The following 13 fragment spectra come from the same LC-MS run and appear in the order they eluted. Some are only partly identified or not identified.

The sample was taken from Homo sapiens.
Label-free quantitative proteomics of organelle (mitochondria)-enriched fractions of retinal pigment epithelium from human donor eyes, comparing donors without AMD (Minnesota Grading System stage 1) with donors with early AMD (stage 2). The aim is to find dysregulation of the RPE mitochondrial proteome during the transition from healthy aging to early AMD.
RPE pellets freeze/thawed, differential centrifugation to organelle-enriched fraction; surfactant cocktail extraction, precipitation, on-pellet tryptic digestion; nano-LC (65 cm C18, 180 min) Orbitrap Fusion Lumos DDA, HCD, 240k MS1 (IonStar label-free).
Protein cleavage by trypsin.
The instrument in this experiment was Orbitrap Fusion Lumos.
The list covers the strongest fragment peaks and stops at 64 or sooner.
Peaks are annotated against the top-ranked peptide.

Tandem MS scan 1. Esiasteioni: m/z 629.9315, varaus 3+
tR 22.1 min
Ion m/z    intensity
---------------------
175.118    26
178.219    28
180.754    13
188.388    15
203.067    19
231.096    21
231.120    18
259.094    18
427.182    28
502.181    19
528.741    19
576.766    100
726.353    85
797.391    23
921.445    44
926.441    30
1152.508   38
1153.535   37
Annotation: y1 (175.12) | y6 (726.35) | y7 (797.39) | y8 (926.44) | y10 (1152.51) | y10++ (576.77) | b2 (231.10) | b5-H2O (502.18) | internal-SD (203.07) | internal-EE (259.09) | internal-PEEA (427.18)
Proposed peptide: ETSDSSEPEEAPHTTDR - 0.90
Elemental formula: C74H114N22O36; Explained intensity: 70%; Protein's organism: Homo sapiens

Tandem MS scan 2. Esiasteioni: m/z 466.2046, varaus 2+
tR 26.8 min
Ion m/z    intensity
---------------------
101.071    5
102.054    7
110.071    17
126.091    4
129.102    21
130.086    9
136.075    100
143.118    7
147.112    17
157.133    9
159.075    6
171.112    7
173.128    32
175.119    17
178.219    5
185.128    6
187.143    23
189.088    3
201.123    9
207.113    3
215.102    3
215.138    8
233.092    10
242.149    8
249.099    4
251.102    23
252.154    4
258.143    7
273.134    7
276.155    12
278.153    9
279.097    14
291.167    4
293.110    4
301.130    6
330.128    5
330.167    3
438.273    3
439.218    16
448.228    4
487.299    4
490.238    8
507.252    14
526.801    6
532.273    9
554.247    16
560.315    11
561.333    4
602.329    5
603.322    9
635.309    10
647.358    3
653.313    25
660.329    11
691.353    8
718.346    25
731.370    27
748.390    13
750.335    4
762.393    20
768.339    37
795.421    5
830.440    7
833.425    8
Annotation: y1 (147.11) | y2 (276.16) | y6 (768.34) | b2 (251.10) | y1-H2O (129.10) | y1-NH3 (130.09) | y2-H2O (258.14) | y6-H2O (750.34) | b2-H2O (233.09) | imm(E) (102.05) | imm(Y) (136.08)
Proposed peptide: YSFEEEK - 0.55
Likely interfering peptide: TLDISNNR/2 at m/z 466.74, with y1 (175.12) | b2 (215.14) | b3 (330.17) | y4 (490.24) | y5 (603.32) | y6 (718.35)

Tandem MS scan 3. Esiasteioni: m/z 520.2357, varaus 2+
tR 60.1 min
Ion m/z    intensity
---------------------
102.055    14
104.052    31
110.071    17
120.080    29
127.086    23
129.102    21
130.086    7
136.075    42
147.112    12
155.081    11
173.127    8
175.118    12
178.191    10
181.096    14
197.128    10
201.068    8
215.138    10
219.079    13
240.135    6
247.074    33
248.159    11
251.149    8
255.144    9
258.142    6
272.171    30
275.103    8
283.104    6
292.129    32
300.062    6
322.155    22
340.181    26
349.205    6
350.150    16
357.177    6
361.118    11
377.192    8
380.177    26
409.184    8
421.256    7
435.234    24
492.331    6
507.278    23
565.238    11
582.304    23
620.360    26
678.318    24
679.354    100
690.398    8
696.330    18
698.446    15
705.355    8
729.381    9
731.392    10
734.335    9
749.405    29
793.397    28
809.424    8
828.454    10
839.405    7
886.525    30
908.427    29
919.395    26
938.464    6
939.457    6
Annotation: y1 (175.12) | y2 (272.17) | y3 (435.23) | y4 (582.30) | y5 (679.35) | y5++ (340.18) | y6 (793.40) | y7 (908.43) | b2 (247.07) | b3 (361.12) | y2-NH3 (255.14) | a2 (219.08) | imm(M) (104.05) | imm(F) (120.08) | imm(Y) (136.08)
Proposed peptide: MDNPFYPR - 0.99
Elemental formula: C47H66N12O13S; Explained intensity: 41%; Protein's organism: Homo sapiens

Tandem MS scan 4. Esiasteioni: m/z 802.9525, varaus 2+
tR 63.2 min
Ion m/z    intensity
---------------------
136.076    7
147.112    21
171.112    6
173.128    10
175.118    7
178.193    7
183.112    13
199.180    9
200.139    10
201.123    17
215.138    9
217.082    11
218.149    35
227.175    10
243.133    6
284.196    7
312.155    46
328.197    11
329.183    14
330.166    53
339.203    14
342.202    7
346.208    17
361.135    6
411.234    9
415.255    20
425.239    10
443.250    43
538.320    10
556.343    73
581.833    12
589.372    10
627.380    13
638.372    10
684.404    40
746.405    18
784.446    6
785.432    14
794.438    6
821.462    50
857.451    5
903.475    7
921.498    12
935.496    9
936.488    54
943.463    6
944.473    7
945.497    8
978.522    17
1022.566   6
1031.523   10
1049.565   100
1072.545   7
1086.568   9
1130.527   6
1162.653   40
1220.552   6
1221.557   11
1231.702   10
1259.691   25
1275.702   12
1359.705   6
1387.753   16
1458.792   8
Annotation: y1 (147.11) | y2 (218.15) | y3 (346.21) | y6 (627.38) | y7 (684.40) | y8 (821.46) | y8++ (411.23) | y9 (936.49) | y11 (1162.65) | y11++ (581.83) | y12++ (638.37) | y14++ (746.41) | b2 (201.12) | b3 (330.17) | b4 (443.25) | b7 (784.45) | b8 (921.50) | b9 (978.52) | b10 (1049.57) | b12 (1259.69) | b13 (1387.75) | b14 (1458.79) | y2-H2O (200.14) | y3-H2O (328.20) | y3-NH3 (329.18) | b2-H2O (183.11) | b3-H2O (312.16) | b4-H2O (425.24) | b5-H2O (538.32) | a2 (173.13) | a4 (415.26) | a12 (1231.70) | p-NH3++ (794.44) | internal-IL-CO (199.18) | internal-EI-CO (215.14) | internal-SE (217.08) | internal-IL (227.18) | internal-EI (243.13) | internal-PIQ (339.20) | internal-LLD (342.20)
Proposed peptide: ISEILLDHGAPIQAK - 0.99
Elemental formula: C72H121N19O22; Explained intensity: 77%; Protein's organism: Homo sapiens

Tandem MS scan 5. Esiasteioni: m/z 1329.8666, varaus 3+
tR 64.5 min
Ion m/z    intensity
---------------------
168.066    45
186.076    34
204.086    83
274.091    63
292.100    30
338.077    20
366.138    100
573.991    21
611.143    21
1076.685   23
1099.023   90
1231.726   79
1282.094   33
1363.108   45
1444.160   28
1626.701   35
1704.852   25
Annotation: nothing assigned
Proposed peptide: unidentified

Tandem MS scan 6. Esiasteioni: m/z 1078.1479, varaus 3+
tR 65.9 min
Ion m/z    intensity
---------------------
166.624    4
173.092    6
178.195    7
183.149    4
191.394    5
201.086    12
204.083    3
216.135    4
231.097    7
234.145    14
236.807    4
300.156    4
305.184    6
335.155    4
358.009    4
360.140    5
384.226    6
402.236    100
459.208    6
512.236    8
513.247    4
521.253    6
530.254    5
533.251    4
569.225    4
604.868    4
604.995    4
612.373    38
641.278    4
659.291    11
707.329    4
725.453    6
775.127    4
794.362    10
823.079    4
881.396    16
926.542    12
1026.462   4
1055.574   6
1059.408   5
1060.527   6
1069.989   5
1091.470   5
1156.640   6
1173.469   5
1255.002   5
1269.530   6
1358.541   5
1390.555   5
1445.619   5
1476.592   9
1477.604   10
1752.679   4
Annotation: y2 (234.15) | y3 (305.18) | y4 (402.24) | y6 (612.37) | y7 (725.45) | y9 (926.54) | y10 (1055.57) | y11 (1156.64) | b2 (201.09) | b3 (300.16) | b5 (530.25) | b6 (659.29) | b13 (1445.62) | y2-H2O (216.14) | y4-H2O (384.23) | b5-H2O (512.24) | b6-H2O (641.28) | a2 (173.09) | internal-TE (231.10) | internal-TEE (360.14) | internal-EVTE (459.21)
Proposed peptide: AEVTEEVEDGKEEDEEEETENSLPIPASK - 0.90
Elemental formula: C133H210N32O61; Explained intensity: 61%; Protein's organism: Homo sapiens

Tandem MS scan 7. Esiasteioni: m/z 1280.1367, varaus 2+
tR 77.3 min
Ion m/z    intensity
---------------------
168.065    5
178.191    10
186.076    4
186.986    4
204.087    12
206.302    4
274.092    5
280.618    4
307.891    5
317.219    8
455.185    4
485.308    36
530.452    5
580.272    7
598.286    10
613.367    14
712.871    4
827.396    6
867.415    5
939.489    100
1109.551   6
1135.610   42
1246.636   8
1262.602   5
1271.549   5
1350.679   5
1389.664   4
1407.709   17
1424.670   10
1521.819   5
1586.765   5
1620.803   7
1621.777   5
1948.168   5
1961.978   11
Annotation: y3 (317.22) | y5 (485.31) | y7 (613.37) | y11 (939.49) | y13 (1135.61) | y15 (1350.68) | y16 (1407.71) | y21 (1961.98) | b7 (598.29) | b15 (1424.67) | b17 (1620.80) | y14-NH3 (1246.64) | b7-H2O (580.27) | internal-PGGDGA (455.19)
Proposed peptide: GDLGPASPSQELGSQPVPGGDGAPALGK - 0.90
Elemental formula: C109H175N31O40; Explained intensity: 71%; Protein's organism: Homo sapiens

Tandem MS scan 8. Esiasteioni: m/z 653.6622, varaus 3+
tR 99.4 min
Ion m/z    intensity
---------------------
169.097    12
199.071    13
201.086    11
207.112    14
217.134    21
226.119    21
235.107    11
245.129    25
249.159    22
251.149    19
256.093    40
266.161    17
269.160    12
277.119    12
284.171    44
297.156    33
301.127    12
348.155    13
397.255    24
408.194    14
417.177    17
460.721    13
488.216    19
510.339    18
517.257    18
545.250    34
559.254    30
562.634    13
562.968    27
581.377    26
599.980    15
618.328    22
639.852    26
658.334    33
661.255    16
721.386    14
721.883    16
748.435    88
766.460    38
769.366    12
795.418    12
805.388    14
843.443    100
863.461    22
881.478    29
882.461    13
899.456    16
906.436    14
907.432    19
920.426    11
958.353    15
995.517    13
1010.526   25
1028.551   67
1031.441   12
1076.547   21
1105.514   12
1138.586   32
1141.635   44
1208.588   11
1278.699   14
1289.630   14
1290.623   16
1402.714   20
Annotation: nothing assigned
Proposed peptide: no reliable match

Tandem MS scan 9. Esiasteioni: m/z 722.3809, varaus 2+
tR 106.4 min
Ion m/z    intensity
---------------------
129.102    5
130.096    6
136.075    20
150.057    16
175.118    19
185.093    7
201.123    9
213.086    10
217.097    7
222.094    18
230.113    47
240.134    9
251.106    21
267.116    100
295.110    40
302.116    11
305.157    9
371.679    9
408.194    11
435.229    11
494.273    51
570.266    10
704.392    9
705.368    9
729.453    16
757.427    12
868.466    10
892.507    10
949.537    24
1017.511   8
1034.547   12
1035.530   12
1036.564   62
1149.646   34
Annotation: y7 (729.45) | y8 (892.51) | y9 (949.54) | y10 (1036.56) | y11 (1149.65) | b2 (295.11) | b3 (408.19) | y1-H2O (129.10) | a2 (267.12) | internal-LS (201.12) | imm(Y) (136.08)
Proposed peptide: MYLSGYGVELAIK - 0.90
Elemental formula: C67H106N14O19S; Explained intensity: 50%; Protein's organism: Homo sapiens

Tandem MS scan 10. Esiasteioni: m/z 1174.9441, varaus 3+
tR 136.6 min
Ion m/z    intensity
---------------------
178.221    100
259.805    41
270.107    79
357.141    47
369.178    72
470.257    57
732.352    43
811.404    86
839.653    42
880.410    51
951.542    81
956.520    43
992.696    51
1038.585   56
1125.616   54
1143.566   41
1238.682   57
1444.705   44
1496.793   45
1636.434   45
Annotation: y9 (951.54) | y10 (1038.59) | y11 (1125.62) | y12 (1238.68) | y14 (1496.79) | b4 (470.26)
Proposed peptide: [Acetyl]-SIQVEHPAGGYKKLFETVEELSSPLTAHVTGR - 0.60

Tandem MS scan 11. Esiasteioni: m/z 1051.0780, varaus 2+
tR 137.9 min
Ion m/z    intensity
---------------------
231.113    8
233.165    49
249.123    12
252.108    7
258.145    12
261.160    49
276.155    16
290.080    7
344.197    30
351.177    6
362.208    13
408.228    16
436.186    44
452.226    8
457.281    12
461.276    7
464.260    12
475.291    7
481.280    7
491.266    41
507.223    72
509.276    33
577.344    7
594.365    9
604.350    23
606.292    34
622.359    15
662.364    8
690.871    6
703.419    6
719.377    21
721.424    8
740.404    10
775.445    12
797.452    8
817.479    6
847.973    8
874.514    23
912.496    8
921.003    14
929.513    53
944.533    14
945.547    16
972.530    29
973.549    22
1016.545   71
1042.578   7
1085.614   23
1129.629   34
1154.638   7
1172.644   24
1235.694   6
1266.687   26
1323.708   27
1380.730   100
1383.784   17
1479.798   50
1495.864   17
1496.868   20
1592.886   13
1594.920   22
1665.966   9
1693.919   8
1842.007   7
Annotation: y2 (276.16) | y3 (436.19) | y4 (507.22) | y5 (606.29) | y6 (719.38) | y8 (929.51) | y9 (1016.55) | y10 (1129.63) | y11 (1266.69) | y12 (1323.71) | y12++ (662.36) | y13 (1380.73) | y13++ (690.87) | y14 (1479.80) | y14++ (740.40) | y15 (1592.89) | y16 (1693.92) | y17++ (921.00) | b2 (261.16) | b3 (408.23) | b4 (509.28) | b5 (622.36) | b6 (721.42) | b9 (972.53) | b10 (1085.61) | b11 (1172.64) | b14 (1495.86) | b16 (1665.97) | y2-H2O (258.15) | b4-H2O (491.27) | b5-H2O (604.35) | b6-H2O (703.42) | b11-H2O (1154.64) | a2 (233.17) | a4 (481.28) | a5 (594.37) | a9 (944.53) | internal-FT-H2O (231.11) | internal-FT (249.12) | internal-GGH (252.11) | internal-C[Carbamidomethyl]E (290.08) | internal-IFT-H2O (344.20) | internal-VGGH (351.18) | internal-IFT (362.21) | internal-FTLV (461.28) | internal-IFTL (475.29) | b14 isotope (1496.87)
Proposed peptide: FIFTLVGGHISPLLVAC[Carbamidomethyl]EK - 0.99
Elemental formula: C99H157N23O25S; Explained intensity: 85%; Protein's organism: Homo sapiens

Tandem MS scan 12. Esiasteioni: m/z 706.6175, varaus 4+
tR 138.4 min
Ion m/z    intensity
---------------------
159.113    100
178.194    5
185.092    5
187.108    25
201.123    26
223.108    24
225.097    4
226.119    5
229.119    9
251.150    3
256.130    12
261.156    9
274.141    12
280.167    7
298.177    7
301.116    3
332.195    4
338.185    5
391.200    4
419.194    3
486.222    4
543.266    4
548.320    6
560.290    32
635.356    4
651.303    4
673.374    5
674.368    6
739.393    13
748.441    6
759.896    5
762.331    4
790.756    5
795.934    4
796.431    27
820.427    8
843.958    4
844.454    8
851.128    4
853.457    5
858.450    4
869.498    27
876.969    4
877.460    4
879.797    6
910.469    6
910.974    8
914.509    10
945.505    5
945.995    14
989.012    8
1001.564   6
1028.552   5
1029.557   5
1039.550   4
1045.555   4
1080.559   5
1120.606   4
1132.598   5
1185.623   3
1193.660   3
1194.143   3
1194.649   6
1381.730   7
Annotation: y2 (261.16) | y3 (332.20) | y5 (560.29) | y6 (673.37) | y8 (869.50) | y10 (1120.61) | y15++ (820.43) | y16++ (876.97) | y17++ (945.51) | y18++ (989.01) | y19++ (1045.56) | y22++ (1194.14) | y22+++ (796.43) | y24+++ (879.80) | b2 (187.11) | b3 (274.14) | b21++ (1132.60) | y5-NH3 (543.27) | y22-NH3++ (1185.62) | b3-H2O (256.13) | b4-H2O (419.19) | a2 (159.11) | internal-PS (185.09) | internal-SL (201.12) | internal-HI (251.15) | internal-PSL-H2O (280.17) | internal-PSL (298.18) | internal-LSH (338.19) | internal-PSLLSH (635.36) | y22++ isotope (1194.65)
Proposed peptide: SVSYPSLLSHITSSLMNHPVIPMANK - 0.99
Elemental formula: C125H203N33O37S2; Explained intensity: 64%; Protein's organism: Homo sapiens

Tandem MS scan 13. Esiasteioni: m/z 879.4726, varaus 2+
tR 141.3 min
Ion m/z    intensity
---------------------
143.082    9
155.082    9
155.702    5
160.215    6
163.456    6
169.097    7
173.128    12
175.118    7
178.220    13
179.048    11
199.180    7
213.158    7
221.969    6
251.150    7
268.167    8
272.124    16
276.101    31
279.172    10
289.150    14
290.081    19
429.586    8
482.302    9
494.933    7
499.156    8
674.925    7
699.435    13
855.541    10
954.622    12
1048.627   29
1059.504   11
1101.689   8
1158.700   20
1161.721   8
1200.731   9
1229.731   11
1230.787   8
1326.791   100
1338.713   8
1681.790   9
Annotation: y1 (175.12) | y8 (1059.50) | b2 (213.16) | b6 (699.44)
Proposed peptide: VLYLPLFM[Oxidation]EAFSRR - 0.50